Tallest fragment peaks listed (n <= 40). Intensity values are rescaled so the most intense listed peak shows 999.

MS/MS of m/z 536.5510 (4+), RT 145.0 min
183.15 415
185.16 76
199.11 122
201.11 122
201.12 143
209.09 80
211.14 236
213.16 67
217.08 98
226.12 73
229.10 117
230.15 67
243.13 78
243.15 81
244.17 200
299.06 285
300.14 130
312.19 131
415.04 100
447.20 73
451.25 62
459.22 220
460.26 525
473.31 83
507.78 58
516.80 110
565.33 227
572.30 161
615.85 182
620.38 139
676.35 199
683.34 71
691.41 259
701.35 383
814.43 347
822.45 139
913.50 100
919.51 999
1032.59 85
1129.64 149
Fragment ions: y2 = 244.17; y4 = 473.31; y5 = 620.38; y6 = 691.41; y7 = 822.45; y8 = 919.51; y8++ = 460.26; y9 = 1032.59; y9++ = 516.80; y10 = 1129.64; y10++ = 565.33; y11++ = 615.85; b2 = 243.15; b4 = 459.22; b5 = 572.30; b6 = 701.35; b7 = 814.43; b8 = 913.50; b9++ = 507.78; y8-H2O++ = 451.25; b2-NH3 = 226.12; b6-H2O = 683.34; int PL-CO = 183.15; int LV-CO = 185.16; int TP = 199.11; int PM-CO = 201.11; int VT = 201.12; int PL = 211.14; int LV = 213.16; int SE = 217.08; int PM = 229.10; int TK = 230.15; int EI = 243.13; int PMA = 300.14; int TPL = 312.19; int PMAF = 447.20; int PMAFTK = 676.35
Peptide: NKSEIELVTPLPMAFTKPK
Probability: 99%
Could also be: -
Modified residues: none
Theoretical neutral mass: 2142.1759 Da
Share of listed intensity explained: 94%
Backbone bonds with an ion: 14 of 18
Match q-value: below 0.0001
From protein: Sulfide dehydrogenase, flavoprotein subunit, putative (CT1025, Q8KDM1)
Observed mass: 2142.175 Da

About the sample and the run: Organism(s): Chlorobaculum tepidum TLS. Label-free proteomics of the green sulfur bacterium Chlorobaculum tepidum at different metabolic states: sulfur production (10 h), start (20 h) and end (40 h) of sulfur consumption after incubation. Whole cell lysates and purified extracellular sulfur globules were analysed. Experimental condition: material: whole cell lysate; time: 20 hours post incubation. Protease: trypsin. Method used for fragmentation: HCD.